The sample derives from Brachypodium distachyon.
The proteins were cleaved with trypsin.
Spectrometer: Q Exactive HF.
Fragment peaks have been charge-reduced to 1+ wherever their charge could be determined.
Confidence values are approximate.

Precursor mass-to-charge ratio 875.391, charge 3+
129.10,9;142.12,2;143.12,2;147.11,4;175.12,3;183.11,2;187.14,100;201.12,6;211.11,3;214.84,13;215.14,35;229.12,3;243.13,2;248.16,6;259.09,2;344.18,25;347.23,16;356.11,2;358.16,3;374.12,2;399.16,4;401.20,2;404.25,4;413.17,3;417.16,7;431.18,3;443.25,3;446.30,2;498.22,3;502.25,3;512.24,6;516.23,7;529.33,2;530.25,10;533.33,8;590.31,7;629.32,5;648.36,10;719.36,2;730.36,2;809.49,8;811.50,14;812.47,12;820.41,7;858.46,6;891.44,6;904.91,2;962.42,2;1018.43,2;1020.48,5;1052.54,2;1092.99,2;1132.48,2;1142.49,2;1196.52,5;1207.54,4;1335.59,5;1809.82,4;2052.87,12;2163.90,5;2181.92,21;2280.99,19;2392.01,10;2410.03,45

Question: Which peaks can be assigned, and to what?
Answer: 147.11 = y1 +K; 404.25 = y3 +KE; 590.31 = y5 +GE; 719.36 = y6 +E; 820.41 = y7 +T; 891.44 = y8 +A; 1020.48 = y9 +E; 1335.59 = y12 +EGE; 904.91 = y16^2+; 962.42 = y17^2+ +D; 2052.87 = y18 +E; 2181.92 = y19 +E; 2280.99 = y20 +V; 2410.03 = y21 +E; 215.14 = b2 +TI; 344.18 = b3 +E; 443.25 = b4 +V; 129.10 = y1-18; 1018.43 = y18-17^2+; 2163.90 = y19-18; 2392.01 = y21-18; 1196.52 = y21-18^2+; 187.14 = a2; 201.12 = internal EV-28; 211.11 = internal EV-18; 229.12 = internal EV; 243.13 = internal IE; 259.09 = internal EE; 356.11 = internal EED-18; 358.16 = internal EVE; 374.12 = internal EED; 417.16 = internal TEGE; 431.18 = internal EEAT

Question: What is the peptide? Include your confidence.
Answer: TIEVEEDEESKEGEEATEGEKEK (secure, 99%)

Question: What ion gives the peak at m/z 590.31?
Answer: The ion at m/z 590.31 is y5, corresponding to the last 5 residues (GEKEK), charge 1+.

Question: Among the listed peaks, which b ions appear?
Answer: b2, b3 and b4.

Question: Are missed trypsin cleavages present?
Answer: Number missed: 2, directly after K11 and K21.